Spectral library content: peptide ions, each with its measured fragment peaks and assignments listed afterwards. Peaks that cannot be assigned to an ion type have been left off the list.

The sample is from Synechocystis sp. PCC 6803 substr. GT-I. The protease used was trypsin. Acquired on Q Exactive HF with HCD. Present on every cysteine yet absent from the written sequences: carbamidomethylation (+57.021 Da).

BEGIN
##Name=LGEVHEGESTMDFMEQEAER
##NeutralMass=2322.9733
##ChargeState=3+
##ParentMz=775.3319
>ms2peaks
(761.342, 100) <y6>
(892.383, 73) <y7>
(1285.534, 51) <b12>
(632.300, 50) <y5>
(1154.479, 47) <y9>
(643.272, 28) <b12++>
(504.241, 27) <y4>
(375.198, 22) <y3>
(1021.458, 22) <b10-H2O>
(851.390, 21) <b8>
(175.119, 20) <y1>
(1432.605, 15) <b13>
(743.332, 14) <y6-H2O>
(665.325, 13) <b6>
(615.273, 11) <y5-NH3>
(938.421, 11) <b9>
(920.411, 8) <b9-H2O>
(536.283, 8) <b5>
(235.108, 8) <DF-CO internal>
(251.121, 8) <FM-CO internal>
(247.075, 7) <MD internal>
(511.233, 7) <b10-H2O++>
(261.090, 6) <ME internal>
(263.103, 6) <DF internal>
(1170.511, 6) <b11>
(233.095, 5) <TM internal>
(348.122, 5) <TMD internal>
(520.236, 5) <b10++>
(240.098, 5) <EQ-H2O internal>
(300.155, 5) <b3>
(394.143, 5) <MDF internal>
(1136.466, 4) <y9-H2O>
(875.359, 4) <y7-NH3>
(171.113, 4) <b2>
(446.693, 4) <y7++>
(1152.498, 4) <b11-H2O>
(1563.645, 4) <b14>
(486.231, 4) <y4-H2O>
(614.290, 4) <y5-H2O>
(1267.522, 4) <b12-H2O>
(722.349, 3) <b7>
(279.116, 3) <FM internal>
(435.155, 3) <STMD internal>
(1404.609, 3) <a13>
(508.287, 3) <a5>
(272.160, 3) <a3>
(307.648, 3) <y5-H2O++>
(707.800, 3) <b13-H2O++>
(258.108, 3) <EQ internal>
(205.101, 3) <TM-CO internal>
(716.805, 3) <b13++>
(1692.695, 2) <b15>
(874.373, 2) <y7-H2O>
(823.396, 2) <a8>
(453.172, 2) <HEGE internal>
(389.148, 2) <MEQ internal>
(189.087, 2) <ST internal>
(358.171, 2) <y3-NH3>
(187.071, 2) <GE internal>
(372.662, 2) <y6-NH3++>
(460.709, 2) <b9-H2O++>
(637.332, 2) <a6>
END
Estimated confidence: confident, 99%

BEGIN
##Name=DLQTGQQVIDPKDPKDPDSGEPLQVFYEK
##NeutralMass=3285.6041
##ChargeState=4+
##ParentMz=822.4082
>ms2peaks
(924.954, 100) <y16++>
(1023.552, 74) <y8>
(1095.042, 64) <y19++>
(229.118, 43) <b2>
(512.280, 42) <y8++>
(1508.727, 36) <y13>
(813.416, 33) <y6>
(944.137, 30) <y25+++ isotope>
(341.182, 29) <DPK internal>
(977.488, 26) <y26+++>
(1209.602, 26) <y21++ isotope>
(586.288, 22) <y4>
(230.113, 22) <QT internal>
(1296.647, 21) <y11>
(357.177, 21) <b3>
(852.421, 18) <b8-H2O>
(439.219, 18) <y3>
(754.868, 17) <y13++>
(625.294, 17) <b6-H2O>
(685.355, 15) <y5>
(1209.100, 13) <y21++>
(681.355, 12) <PKDPKD internal>
(943.800, 12) <y25+++>
(226.155, 12) <PK internal>
(415.193, 11) <QTGQ internal>
(1152.557, 11) <y20++>
(1623.751, 10) <y14>
(870.435, 10) <b8>
(497.234, 9) <b5-H2O>
(413.215, 9) <GQQV internal>
(339.202, 9) <PLQ internal>
(242.150, 8) <LQ internal>
(458.226, 8) <b4>
(456.209, 8) <DPKD internal>
(796.390, 8) <y6-NH3>
(916.447, 8) <y16-NH3++>
(1848.894, 8) <y16>
(287.136, 8) <QTG internal>
(339.167, 7) <b3-H2O>
(1258.632, 7) <y22++>
(314.146, 7) <GQQ internal>
(276.155, 7) <y2>
(1322.662, 7) <y23++>
END
Estimated confidence: confident, 99%

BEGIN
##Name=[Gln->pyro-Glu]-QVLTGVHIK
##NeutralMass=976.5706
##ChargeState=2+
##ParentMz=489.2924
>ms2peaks
(86.097, 100) <immonium L/I>
(553.346, 42) <y5>
(654.393, 40) <y6>
(183.113, 17) <a2>
(327.700, 15) <y6++>
(397.256, 12) <y3>
(147.113, 11) <y1>
(294.156, 10) <GVH internal>
(324.192, 10) <b3>
(215.139, 10) <LT internal>
(425.239, 10) <b4>
(187.144, 9) <LT-CO internal>
(480.289, 7) <precursor-H2O++>
(384.243, 7) <y7++>
(260.197, 7) <y2>
(395.204, 6) <TGVH internal>
(74.061, 6) <immonium T>
(767.477, 6) <y7>
(211.108, 5) <b2>
(110.072, 5) <immonium H>
(464.250, 5) <b5-H2O>
(251.150, 5) <HI internal>
(72.082, 5) <immonium V>
(496.323, 4) <y4>
(130.086, 4) <y1-NH3>
(375.238, 4) <y7-H2O++>
(718.388, 3) <b7>
(129.102, 3) <y1-H2O>
(379.244, 3) <y3-H2O>
(84.082, 3) <immonium K-NH3>
(296.197, 2) <a3>
(197.129, 2) <LT-H2O internal>
(636.384, 2) <y6-H2O>
(84.045, 2) <a1>
(318.696, 2) <y6-H2O++>
(223.156, 2) <HI-CO internal>
END
Estimated confidence: confident, 99%

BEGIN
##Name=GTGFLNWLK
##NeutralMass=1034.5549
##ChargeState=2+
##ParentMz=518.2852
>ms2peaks
(131.082, 100) <a2>
(673.403, 75) <y5>
(86.097, 75) <immonium L/I>
(159.077, 70) <b2>
(560.319, 65) <y4>
(877.494, 63) <y7>
(147.113, 54) <y1>
(120.081, 52) <immonium F>
(177.102, 41) <GF-CO internal>
(198.088, 40) <b3-H2O>
(414.214, 29) <LNW internal>
(141.066, 28) <b2-H2O>
(74.061, 27) <immonium T>
(260.197, 26) <y2>
(446.276, 24) <y3>
(130.086, 22) <y1-NH3>
(335.171, 20) <a4>
(820.472, 18) <y6>
(129.102, 17) <y1-H2O>
(228.134, 15) <LN internal>
(205.097, 13) <GF internal>
(301.129, 13) <NW internal>
(159.092, 13) <immonium W>
(509.279, 13) <precursor-H2O++>
(84.081, 12) <immonium K-NH3>
(273.135, 8) <NW-CO internal>
(318.182, 7) <GFL internal>
(432.224, 7) <GFLN internal>
(543.291, 7) <y4-NH3>
(261.158, 7) <FL internal>
(375.204, 6) <FLN internal>
(233.165, 6) <FL-CO internal>
(272.176, 5) <WL-CO internal>
(337.205, 5) <y5++>
(363.167, 4) <b4>
(216.098, 4) <b3>
(242.186, 4) <y2-H2O>
(527.299, 4) <LNWL internal>
(458.241, 2) <b5-H2O>
(345.155, 2) <b4-H2O>
(300.171, 2) <WL internal>
(410.740, 2) <y6++>
(758.364, 2) <b7-H2O>
(759.348, 1) <b7-NH3>
END
Estimated confidence: confident, 99%

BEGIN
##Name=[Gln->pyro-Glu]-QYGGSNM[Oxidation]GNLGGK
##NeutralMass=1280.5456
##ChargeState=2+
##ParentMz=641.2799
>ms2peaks
(261.156, 100) <y3>
(545.305, 45) <y6>
(374.240, 43) <y4>
(147.113, 41) <y1>
(129.102, 41) <y1-H2O>
(275.103, 37) <b2>
(204.134, 32) <y2>
(692.341, 27) <y7>
(247.108, 27) <a2>
(332.125, 27) <b3>
(806.384, 26) <y8>
(202.083, 14) <GGS internal>
(742.381, 14) <y8-CH4SO>
(304.130, 14) <a3>
(184.072, 13) <GGS-H2O internal>
(130.086, 13) <y1-NH3>
(628.343, 12) <y7-CH4SO>
(737.257, 10) <b7>
(389.145, 10) <b4>
(495.228, 7) <y11-H2O++>
(495.723, 7) <y11-NH3++>
(893.415, 7) <y9>
(403.695, 6) <y8++>
(476.179, 6) <b5>
(488.282, 6) <y5>
(466.717, 5) <y10-H2O++>
(438.699, 5) <y9-NH3++>
(1007.460, 5) <y11>
(136.076, 5) <immonium Y>
(101.072, 4) <immonium Q>
(673.262, 4) <b7-CH4SO>
(789.362, 4) <y8-NH3>
(186.124, 4) <y2-H2O>
(187.108, 4) <y2-NH3>
(876.383, 3) <y9-NH3>
END
Estimated confidence: confident, 99%